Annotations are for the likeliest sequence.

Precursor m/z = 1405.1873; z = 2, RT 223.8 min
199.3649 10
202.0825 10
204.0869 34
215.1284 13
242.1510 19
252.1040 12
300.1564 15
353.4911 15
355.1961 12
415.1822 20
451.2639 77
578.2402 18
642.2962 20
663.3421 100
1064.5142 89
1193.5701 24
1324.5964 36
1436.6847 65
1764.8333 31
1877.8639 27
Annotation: 451.2639 [y3 +YLR], 663.3421 [y5 +PD], 1064.5142 [y8 +WTN], 1436.6847 [y12], 1764.8333 [y15 +DNV], 300.1564 [b3 +DAI], 415.1822 [b4 +D], 578.2402 [b5 +Y], 242.1510 [internal LQ]
Proposed peptide: DAIDYLQLIDNVLGSDWTNPDYLR, probability 0.90
Theoretical neutral mass: 2808.3606 Da; Error: -0.2 ppm; Bonds covered: 8 of 23

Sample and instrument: Sample source (organism): Schistosoma mansoni. Digestion enzyme: trypsin.